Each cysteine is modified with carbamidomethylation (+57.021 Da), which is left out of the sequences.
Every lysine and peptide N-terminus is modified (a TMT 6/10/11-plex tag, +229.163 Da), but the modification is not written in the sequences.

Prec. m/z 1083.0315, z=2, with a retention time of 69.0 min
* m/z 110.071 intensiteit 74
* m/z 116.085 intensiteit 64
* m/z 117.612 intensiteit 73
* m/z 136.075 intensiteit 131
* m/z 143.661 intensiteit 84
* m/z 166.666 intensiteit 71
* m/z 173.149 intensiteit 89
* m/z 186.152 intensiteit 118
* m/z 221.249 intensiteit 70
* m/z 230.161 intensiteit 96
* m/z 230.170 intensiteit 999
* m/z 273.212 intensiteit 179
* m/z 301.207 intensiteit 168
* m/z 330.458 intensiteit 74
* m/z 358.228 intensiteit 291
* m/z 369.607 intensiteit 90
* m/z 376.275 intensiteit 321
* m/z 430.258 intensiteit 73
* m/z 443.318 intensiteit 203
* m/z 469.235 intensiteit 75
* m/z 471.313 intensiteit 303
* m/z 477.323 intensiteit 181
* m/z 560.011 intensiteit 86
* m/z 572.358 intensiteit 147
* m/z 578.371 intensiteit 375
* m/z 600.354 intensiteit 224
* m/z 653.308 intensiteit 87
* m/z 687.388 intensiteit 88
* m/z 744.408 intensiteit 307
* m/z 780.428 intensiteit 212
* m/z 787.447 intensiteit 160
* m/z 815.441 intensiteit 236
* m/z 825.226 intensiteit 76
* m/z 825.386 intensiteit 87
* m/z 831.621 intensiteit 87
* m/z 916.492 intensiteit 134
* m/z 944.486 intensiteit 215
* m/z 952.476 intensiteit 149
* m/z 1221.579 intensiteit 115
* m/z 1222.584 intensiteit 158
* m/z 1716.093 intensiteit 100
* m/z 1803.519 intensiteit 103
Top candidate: AGLESGAEPGDGDSDTTK (almost certain)
Theoretical neutral mass: 2164.0537 Da; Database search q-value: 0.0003; Species: Homo sapiens; Observed mass: 2164.048 Da
Fragment ions: 376.275 = y(1), 477.323 = y(2), 578.371 = y(3), 780.428 = y(5), 952.476 = y(7), 1221.579 = y(10), 301.207 = b(1), 358.228 = b(2), 471.313 = b(3), 600.354 = b(4), 687.388 = b(5), 744.408 = b(6), 815.441 = b(7), 944.486 = b(8), 273.212 = a(1), 443.318 = a(3), 572.358 = a(4), 787.447 = a(7), 916.492 = a(8), 230.170 = cleaved tag, 1222.584 = y(10)+i

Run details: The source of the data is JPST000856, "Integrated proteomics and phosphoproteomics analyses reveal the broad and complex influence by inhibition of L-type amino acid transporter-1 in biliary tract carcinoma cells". Species sampled: Homo sapiens. Sample details: strain: HuCCT1; material: biliary tract cancer cells; extract: whole proteome. Proteolysis: trypsin. The experiment used Q Exactive as its mass spectrometer.